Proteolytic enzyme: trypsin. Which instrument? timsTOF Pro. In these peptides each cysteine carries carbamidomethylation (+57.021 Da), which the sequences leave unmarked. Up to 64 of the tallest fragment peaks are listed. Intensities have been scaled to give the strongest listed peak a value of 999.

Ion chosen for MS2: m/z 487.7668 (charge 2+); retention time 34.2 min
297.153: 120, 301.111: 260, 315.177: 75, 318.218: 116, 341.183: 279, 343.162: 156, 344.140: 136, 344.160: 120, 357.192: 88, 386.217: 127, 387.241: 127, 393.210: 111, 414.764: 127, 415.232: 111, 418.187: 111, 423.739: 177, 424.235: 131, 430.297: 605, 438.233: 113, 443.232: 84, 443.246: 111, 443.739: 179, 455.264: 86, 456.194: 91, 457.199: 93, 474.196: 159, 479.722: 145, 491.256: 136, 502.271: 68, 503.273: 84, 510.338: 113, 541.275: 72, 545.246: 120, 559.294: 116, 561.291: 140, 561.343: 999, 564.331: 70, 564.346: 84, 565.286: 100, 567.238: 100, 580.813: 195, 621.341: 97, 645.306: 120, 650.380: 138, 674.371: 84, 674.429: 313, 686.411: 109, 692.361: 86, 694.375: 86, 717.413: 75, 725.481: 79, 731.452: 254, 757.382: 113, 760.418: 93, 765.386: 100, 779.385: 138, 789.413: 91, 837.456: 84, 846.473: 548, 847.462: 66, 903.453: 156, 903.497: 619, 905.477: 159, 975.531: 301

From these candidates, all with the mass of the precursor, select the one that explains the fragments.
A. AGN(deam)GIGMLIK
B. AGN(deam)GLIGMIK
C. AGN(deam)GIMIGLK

The peptide is AGN(deam)GIMIGLK (C). Count of matched b and y ions: 7 for A, 7 for B and 9 for C.

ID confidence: 0.99
Marked peaks:
301.111 b4
343.162 GN(deam)GI internal
415.232 y8-NH3++
423.739 y8++
430.297 y4
443.739 y9-NH3++
545.246 b6
561.343 y5
674.429 y6
731.452 y7
846.473 y8
903.497 y9